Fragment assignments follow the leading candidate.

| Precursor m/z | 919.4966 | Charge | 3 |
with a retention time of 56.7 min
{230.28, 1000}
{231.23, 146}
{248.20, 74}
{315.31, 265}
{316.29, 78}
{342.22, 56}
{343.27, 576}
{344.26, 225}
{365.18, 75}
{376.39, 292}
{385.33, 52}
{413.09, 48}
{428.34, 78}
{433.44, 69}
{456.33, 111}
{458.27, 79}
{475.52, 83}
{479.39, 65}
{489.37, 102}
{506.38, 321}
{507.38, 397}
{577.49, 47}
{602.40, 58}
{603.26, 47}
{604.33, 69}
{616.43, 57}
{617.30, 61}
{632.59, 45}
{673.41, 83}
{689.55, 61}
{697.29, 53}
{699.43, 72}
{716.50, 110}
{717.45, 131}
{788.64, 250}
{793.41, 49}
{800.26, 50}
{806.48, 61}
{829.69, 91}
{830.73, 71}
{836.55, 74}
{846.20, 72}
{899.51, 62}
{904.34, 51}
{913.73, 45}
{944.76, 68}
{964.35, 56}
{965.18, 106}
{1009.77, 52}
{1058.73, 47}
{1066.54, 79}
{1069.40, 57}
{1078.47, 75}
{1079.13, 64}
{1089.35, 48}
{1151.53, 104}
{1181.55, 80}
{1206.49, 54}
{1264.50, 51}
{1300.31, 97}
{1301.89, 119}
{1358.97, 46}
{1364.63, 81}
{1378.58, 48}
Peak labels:
343.27 b1+
376.39 y1+
315.31 a1+
788.64 y9++
456.33 b2+
716.50 y4+
1151.53 y15++
489.37 y2+
829.69 y5+
673.41 b4+
1181.55 b8+
1066.54 b7+
428.34 a2+
846.20 y10++
944.76 y6+
602.40 y3+
616.43 b3+
1058.73 y7+
ID: (tmt)-LIC(cam)GFMDDC(cam)K(tmt)NDINLLK(tmt) (99%)
Modifications: a TMT 6/10/11-plex tag on the N-terminus, carbamidomethylation on C3, carbamidomethylation on C9, a TMT 6/10/11-plex tag on K10 and a TMT 6/10/11-plex tag on K17
Formula: C112[13C]12H205N26[15N]3O34S3
Calculated mass: 2755.4680 Da
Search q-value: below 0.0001
Source protein: Golgi apparatus protein 1 (Glg1, Q61543)
Location: 229-245
Taxon: Mus musculus
Observed mass: 2755.468 Da

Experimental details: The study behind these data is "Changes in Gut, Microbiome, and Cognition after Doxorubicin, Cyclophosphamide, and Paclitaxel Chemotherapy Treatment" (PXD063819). Species: Mus musculus. The protein sample was treated with trypsin for digestion. Data acquired on Orbitrap Eclipse. Fragment tolerance: 0.5 m/z.